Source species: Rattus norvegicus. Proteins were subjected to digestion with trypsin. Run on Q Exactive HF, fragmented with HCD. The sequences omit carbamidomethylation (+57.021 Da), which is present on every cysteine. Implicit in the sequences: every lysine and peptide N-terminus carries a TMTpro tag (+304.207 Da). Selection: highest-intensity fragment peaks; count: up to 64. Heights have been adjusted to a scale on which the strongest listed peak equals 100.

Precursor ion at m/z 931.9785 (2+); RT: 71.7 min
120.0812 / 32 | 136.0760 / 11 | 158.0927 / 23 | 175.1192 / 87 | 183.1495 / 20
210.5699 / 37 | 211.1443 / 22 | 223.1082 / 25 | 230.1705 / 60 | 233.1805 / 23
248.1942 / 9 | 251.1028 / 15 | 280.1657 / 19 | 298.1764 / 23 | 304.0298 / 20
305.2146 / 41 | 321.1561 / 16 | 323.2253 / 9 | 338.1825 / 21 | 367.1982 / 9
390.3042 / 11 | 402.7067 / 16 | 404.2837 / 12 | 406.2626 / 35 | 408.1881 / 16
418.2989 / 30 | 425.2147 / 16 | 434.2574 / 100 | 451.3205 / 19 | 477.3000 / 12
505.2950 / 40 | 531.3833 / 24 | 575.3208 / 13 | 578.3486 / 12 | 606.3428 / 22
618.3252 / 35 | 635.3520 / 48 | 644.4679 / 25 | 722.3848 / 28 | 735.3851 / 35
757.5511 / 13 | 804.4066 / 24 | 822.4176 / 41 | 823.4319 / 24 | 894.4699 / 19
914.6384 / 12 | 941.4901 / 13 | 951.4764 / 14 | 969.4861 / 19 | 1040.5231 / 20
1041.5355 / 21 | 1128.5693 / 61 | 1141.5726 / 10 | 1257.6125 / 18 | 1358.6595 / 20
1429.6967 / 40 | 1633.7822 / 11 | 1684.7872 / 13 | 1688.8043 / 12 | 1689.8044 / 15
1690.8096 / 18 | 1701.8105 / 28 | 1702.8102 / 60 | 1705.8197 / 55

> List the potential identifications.
EATESFATSPLSYR [0.99]

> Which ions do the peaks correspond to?
120.0812  imm F
136.0760  imm Y
158.0927  y(1)-NH3
175.1192  y(1)
183.1495  PL-CO internal
211.1443  PL internal
223.1082  SY-CO internal
251.1028  SY internal
280.1657  SPL-H2O internal
298.1764  SPL internal
305.2146  whole tag
321.1561  y(2)-NH3
338.1825  y(2)
406.2626  a(1)
408.1881  y(3)-NH3
425.2147  y(3)
434.2574  b(1)
477.3000  a(2)
505.2950  b(2)
578.3486  a(3)
606.3428  b(3)
618.3252  y(5)-NH3
635.3520  y(5)
722.3848  y(6)
735.3851  b(4)
804.4066  b(5)-H2O
822.4176  b(5)
823.4319  y(7)
894.4699  y(8)
941.4901  a(6)
951.4764  b(6)-H2O
969.4861  b(6)
1040.5231  b(7)
1041.5355  y(9)
1128.5693  y(10)
1141.5726  b(8)
1257.6125  y(11)
1358.6595  y(12)
1429.6967  y(13)

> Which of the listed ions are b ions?
b1, b2, b3, b4, b5, b6, b7 and b8.